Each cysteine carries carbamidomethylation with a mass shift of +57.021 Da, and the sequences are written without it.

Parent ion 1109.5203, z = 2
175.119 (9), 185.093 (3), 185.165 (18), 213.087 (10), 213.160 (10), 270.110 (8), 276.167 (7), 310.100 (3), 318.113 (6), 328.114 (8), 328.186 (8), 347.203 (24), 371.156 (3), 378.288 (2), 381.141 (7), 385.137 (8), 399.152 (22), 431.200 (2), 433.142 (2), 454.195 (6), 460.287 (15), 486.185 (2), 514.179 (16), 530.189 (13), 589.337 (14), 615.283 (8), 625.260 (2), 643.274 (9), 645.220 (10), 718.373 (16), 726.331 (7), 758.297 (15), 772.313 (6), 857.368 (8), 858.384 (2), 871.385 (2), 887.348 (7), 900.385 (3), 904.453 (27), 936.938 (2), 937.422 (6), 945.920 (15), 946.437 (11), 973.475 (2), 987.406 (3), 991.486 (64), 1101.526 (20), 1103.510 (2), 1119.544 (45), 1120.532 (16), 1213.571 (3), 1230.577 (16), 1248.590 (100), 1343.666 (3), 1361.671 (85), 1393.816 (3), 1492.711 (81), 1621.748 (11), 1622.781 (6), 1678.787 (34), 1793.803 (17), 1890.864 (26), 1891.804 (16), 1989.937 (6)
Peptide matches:
- LVDPDGEMLEQSWEEIATR (confident)
Mods: none | Calculated monoisotopic mass: 2217.0260 Da | Share of listed intensity explained: 80% | Bond coverage: 16 of 18 | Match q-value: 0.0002 | Protein match: Phosphoacetylglucosamine mutase (LOC113495499, A0A7E5VP73) | Protein positions: 80-98 | Organism: Trichoplusia ni | Neutral mass: 2217.026 Da | Order taken from the database: L1-V2
Peak identities: 1248.59 y10 | 1361.67 y11 | 1492.71 y12 | 991.49 y8 | 1119.54 y9 | 1678.79 y14 | 904.45 y7 | 1890.86 y16 | 347.20 y3 | 399.15 PDGE internal | 1101.53 y9-H2O | 185.17 a2 | 1793.80 y15 | 718.37 y6 | 1230.58 y10-H2O | 460.29 y4 | 530.19 PDGEM internal | 1621.75 y13 | 213.16 b2 | 213.09 DP internal | 175.12 y1 | 643.27 PDGEML internal | 328.19 b3 | 328.11 DPD internal | 857.37 b8 | 385.14 DPDG internal | 270.11 PDG internal | 276.17 y2 | 726.33 b7 | 318.11 GEM internal | 937.42 y16-NH3++ | 1343.67 y11-H2O | 185.09 DP-CO internal | 433.14 DGEM internal | 973.48 y8-H2O

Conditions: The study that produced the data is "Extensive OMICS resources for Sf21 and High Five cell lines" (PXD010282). Species in the dataset: Spodoptera frugiperda and Trichoplusia ni. Experimental condition: strain: High Five; material: cells; extract: tryptic peptides, high pH reversed-phase prefractionated; method: MaxQuant Andromeda peak list, HCD FTMS. Digestion: trypsin. The software merged each recognised isotope cluster into one peak at charge 1.